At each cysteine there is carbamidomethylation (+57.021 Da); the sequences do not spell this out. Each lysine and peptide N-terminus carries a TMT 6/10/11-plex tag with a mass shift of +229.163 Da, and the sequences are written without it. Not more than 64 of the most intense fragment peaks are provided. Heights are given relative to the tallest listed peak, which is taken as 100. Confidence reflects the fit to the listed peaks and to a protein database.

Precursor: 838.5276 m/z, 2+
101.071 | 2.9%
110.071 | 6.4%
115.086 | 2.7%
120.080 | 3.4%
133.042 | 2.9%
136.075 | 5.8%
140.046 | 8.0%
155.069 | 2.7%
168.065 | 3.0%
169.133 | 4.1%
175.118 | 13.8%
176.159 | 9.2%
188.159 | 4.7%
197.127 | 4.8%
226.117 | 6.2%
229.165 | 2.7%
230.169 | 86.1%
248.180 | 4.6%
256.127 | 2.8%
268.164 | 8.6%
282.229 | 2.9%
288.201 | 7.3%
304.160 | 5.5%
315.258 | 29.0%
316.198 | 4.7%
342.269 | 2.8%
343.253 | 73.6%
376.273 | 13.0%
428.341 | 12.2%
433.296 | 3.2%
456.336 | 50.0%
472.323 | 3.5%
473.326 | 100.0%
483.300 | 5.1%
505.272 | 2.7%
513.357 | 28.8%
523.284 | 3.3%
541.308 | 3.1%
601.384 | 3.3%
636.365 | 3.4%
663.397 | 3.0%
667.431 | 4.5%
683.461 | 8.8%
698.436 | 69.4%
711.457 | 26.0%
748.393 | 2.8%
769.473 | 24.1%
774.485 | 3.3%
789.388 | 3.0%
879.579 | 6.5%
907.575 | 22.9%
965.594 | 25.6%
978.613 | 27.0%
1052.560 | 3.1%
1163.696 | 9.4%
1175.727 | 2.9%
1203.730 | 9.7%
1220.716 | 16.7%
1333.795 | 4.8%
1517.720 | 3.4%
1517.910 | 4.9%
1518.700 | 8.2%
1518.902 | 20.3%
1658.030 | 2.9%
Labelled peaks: 376.273 (y1 +K), 473.326 (y2 +P), 601.384 (y3 +Q), 698.436 (y4 +P), 769.473 (y5 +A), 965.594 (y7 +PV), 483.300 (y7²⁺), 1163.696 (y9 +PT), 1220.716 (y10 +G), 1333.795 (y11 +I), 343.253 (b1 +L), 456.336 (b2 +I), 513.357 (b3 +G), 711.457 (b5 +PT), 907.575 (b7 +PV), 978.613 (b8 +A), 1203.730 (b10 +PQ), 315.258 (a1), 428.341 (a2), 683.461 (a5), 879.579 (a7), 1175.727 (a10), 169.133 (int PV-CO), 197.127 (int PV), 226.117 (int PQ), 256.127 (int GPT), 268.164 (int IGP), 101.071 (imm Q), 230.169 (intact tag)
Interpretation: LIGPTPVAPQPK - confident
PTMs: only the fixed ones | Elemental formula: C73[13C]8H136N16[15N]2O19 | Calculated mass: 1675.0438 Da | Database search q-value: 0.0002 | Protein's organism: Nematostella vectensis | Order not fixed by the main ion series: P4-T5, P6-V7

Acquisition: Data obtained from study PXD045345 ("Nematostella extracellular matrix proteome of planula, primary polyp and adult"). Source species: Nematostella vectensis. Sample conditions: material: decellularized mesoglea (extracellular matrix). The proteins had been digested by trypsin. The peptides were measured on Q Exactive.